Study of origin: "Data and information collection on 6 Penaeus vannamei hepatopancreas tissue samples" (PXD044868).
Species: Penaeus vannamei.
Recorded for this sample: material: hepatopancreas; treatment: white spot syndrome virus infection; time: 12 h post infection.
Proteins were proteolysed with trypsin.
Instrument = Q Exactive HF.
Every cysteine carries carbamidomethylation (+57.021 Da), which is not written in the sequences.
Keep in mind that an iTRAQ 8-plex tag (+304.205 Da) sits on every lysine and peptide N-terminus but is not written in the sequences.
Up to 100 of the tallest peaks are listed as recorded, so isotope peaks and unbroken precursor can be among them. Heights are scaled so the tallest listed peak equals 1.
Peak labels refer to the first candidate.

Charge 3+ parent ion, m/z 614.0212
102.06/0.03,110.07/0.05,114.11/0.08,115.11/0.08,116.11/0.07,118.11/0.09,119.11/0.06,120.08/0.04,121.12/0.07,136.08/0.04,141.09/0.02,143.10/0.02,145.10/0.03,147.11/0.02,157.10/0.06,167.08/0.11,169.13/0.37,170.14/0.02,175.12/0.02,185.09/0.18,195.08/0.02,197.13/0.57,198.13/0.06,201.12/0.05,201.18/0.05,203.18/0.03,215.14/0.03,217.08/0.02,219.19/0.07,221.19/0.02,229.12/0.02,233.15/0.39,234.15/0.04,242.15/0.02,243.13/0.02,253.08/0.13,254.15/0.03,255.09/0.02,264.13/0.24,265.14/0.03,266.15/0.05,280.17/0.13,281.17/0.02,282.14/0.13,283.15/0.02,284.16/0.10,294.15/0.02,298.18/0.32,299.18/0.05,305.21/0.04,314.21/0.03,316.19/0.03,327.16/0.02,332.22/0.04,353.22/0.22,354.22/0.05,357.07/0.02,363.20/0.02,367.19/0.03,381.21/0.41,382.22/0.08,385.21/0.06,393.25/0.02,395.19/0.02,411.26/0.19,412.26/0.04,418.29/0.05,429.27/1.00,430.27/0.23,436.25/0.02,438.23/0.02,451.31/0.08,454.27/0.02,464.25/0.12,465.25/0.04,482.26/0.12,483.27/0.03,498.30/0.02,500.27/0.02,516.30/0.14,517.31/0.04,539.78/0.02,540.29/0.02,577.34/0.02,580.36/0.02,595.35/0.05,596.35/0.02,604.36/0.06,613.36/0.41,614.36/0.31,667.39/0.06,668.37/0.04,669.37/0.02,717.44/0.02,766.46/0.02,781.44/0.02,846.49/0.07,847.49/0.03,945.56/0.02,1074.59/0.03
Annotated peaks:
102.06	imm(E)
114.11	tag reporter
115.11	tag reporter
116.11	tag reporter
118.11	tag reporter
119.11	tag reporter
121.12	tag reporter
418.29	b1
451.31	y1
580.36	y2
604.36	b3
667.39	y3
717.44	b4
766.46	y4
846.49	b5
847.49	b5 13C
945.56	b6
1074.59	b7
Proposed sequence: IADLEVEVSEK
Match confidence: 90%
PTMs: only the fixed ones
Molecular formula: C67[13C]14H138N18[15N]2O27
Calculated mass: 1839.0451 Da
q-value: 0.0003
Protein match: Centrosomin-like protein (C7M84_002861, A0A423TPQ1)
Protein positions: 233-243
Species: Penaeus vannamei